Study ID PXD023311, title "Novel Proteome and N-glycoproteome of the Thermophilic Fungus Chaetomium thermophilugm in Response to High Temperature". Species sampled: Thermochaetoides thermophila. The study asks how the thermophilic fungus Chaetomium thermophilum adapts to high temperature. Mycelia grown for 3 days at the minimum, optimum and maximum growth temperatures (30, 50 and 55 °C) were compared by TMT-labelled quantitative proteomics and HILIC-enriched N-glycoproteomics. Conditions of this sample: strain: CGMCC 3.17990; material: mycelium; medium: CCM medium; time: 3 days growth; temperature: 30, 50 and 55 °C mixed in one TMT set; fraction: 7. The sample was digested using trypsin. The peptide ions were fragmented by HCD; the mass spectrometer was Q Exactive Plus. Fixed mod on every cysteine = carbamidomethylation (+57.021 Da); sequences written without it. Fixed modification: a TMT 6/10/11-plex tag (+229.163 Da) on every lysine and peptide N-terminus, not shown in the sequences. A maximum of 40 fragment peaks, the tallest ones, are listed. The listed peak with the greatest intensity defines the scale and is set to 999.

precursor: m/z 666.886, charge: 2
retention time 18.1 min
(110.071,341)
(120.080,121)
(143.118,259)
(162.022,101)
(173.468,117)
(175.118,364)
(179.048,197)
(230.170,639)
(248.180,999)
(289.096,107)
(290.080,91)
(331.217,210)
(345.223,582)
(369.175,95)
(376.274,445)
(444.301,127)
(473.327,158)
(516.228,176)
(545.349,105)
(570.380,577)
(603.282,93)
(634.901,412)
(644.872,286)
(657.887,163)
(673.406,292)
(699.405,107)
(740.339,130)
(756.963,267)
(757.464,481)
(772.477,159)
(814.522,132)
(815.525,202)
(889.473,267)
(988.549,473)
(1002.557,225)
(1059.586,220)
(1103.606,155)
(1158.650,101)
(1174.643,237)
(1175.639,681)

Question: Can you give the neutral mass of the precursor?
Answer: Using (m/z − 1.00728) × 2, the mass is 1331.757 Da.

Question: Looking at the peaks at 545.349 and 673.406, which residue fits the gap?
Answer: Delta = 128.057; match: glutamine (Q) (residue mass 128.059).

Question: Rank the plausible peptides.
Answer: TITQVTDAVR, 99%

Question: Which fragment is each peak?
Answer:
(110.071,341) ?
(120.080,121) ?
(143.118,259) ?
(162.022,101) ?
(173.468,117) ?
(175.118,364) y1
(179.048,197) ?
(230.170,639) tag ion
(248.180,999) ?
(289.096,107) ?
(290.080,91) ?
(331.217,210) b1
(345.223,582) y3
(369.175,95) ?
(376.274,445) ?
(444.301,127) b2
(473.327,158) ?
(516.228,176) ?
(545.349,105) b3
(570.380,577) ?
(603.282,93) ?
(634.901,412) ?
(644.872,286) ?
(657.887,163) parent-H2O 2+
(673.406,292) b4
(699.405,107) ?
(740.339,130) ?
(756.963,267) ?
(757.464,481) ?
(772.477,159) b5
(814.522,132) ?
(815.525,202) ?
(889.473,267) y8
(988.549,473) b7
(1002.557,225) y9
(1059.586,220) b8
(1103.606,155) ?
(1158.650,101) b9
(1174.643,237) ?
(1175.639,681) ?

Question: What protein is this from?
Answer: T-complex protein 1 subunit zeta (CTHT_0019120, G0S2Z9, Chaetomium thermophilum), residues 384 to 393.

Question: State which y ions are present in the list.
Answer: y1, y3, y8 and y9.